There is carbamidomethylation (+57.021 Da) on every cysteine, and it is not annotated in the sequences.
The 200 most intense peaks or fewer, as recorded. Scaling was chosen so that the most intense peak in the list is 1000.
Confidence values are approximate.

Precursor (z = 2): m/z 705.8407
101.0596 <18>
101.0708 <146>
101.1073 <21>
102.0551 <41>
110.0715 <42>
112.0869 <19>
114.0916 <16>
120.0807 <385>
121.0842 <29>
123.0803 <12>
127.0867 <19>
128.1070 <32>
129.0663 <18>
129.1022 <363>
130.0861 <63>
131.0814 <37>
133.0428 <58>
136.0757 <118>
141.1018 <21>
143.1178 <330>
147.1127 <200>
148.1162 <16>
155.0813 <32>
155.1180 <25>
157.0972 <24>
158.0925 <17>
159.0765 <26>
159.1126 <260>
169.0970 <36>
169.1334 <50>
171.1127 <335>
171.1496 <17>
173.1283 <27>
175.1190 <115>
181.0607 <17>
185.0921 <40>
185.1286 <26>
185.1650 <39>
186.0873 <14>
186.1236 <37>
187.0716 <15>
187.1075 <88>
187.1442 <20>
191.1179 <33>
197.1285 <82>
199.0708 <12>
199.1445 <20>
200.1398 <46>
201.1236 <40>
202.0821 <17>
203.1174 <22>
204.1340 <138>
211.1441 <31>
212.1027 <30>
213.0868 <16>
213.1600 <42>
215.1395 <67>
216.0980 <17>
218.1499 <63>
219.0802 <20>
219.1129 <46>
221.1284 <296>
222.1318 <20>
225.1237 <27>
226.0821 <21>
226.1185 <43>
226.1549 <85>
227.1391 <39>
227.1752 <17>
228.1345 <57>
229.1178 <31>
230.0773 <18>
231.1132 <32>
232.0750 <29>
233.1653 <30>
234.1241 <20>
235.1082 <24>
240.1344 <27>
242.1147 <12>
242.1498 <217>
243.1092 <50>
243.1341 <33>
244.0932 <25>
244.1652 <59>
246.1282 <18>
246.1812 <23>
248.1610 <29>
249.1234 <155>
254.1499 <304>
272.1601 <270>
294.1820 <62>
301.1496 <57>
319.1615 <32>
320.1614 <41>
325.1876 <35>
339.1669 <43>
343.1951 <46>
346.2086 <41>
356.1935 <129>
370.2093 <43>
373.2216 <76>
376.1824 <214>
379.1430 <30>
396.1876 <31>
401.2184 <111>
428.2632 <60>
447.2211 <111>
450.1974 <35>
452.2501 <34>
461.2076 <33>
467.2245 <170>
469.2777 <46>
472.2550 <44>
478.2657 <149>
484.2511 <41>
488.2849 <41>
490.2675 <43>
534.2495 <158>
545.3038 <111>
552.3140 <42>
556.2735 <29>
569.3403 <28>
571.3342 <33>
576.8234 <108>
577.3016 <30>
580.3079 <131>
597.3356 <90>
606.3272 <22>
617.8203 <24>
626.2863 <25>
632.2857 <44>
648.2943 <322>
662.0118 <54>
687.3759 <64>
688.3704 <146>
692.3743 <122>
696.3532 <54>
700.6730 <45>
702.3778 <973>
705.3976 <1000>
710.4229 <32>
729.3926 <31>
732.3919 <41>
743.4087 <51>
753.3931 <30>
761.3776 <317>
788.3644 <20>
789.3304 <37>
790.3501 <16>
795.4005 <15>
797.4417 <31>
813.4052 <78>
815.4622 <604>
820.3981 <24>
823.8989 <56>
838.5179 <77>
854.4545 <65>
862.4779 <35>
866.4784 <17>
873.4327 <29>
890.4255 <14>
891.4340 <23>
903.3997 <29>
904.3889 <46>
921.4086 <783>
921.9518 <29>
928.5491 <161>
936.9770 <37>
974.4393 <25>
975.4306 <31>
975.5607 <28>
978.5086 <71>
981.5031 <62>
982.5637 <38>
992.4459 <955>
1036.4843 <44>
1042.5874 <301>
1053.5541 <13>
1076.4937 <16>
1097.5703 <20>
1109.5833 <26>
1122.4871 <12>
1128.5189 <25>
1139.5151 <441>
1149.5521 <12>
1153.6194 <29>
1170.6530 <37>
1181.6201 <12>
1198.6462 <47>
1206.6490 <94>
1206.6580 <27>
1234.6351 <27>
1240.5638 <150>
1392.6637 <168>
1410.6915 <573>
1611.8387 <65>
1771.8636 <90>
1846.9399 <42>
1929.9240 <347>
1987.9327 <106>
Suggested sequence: GLTFACLNSAGDGK (prob. 0.99)
Formula: C59H95N17O21S
Calculated monoisotopic mass: 1409.6609 Da
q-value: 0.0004
Order not shown by the fragments: G1-L2
Peak labels: 147.1127 y1, 204.1340 y2, 319.1615 y3, 376.1824 y4, 447.2211 y5, 534.2495 y6, 648.2943 y7, 761.3776 y8, 921.4086 y9, 461.2076 y9(2+), 992.4459 y10, 1139.5151 y11, 1240.5638 y12, 171.1127 b2, 272.1601 b3, 490.2675 b5, 129.1022 y1-H2O, 130.0861 y1-NH3, 186.1236 y2-H2O, 187.1075 y2-NH3, 301.1496 y3-H2O, 903.3997 y9-H2O, 904.3889 y9-NH3, 974.4393 y10-H2O, 1122.4871 y11-NH3, 254.1499 b3-H2O, 401.2184 b4-H2O, 472.2550 b5-H2O, 632.2857 b6-H2O, 143.1178 a2, 244.1652 a3, 101.0708 int AG-CO, 129.0663 int AG, 131.0814 int SA-CO, 159.0765 int SA, 187.1442 int LT-CO, 191.1179 int FA-CO, 197.1285 int LT-H2O, 200.1398 int LN-CO, 202.0821 int NS, 215.1395 int LT, 216.0980 int SAG, 219.1129 int FA, 221.1284 int TF-CO, 228.1345 int LN, 230.0773 int GDG, 231.1132 int TF-H2O, 232.0750 int AC, 244.0932 int AGD, 249.1234 int TF, 320.1614 int TFA, 379.1430 int FAC, 101.1073 K immonium, 120.0807 F immonium, 133.0428 C(cam) immonium, 121.0842 F immonium 13C, 148.1162 y1 13C, 222.1318 int TF-CO 13C

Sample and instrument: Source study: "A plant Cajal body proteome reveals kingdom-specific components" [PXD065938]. The sample was prepared from Nicotiana benthamiana. Sample conditions: material: leaf nuclear fractions and isolated Cajal bodies; extract: fluorescence-activated sorted nuclei and particles, crosslink reversed; method: label-free, Orbitrap Exploris 480, top20 HCD; pooled peak list. enzyme=trypsin. Fragment peaks have been charge-reduced to 1+ wherever their charge could be determined.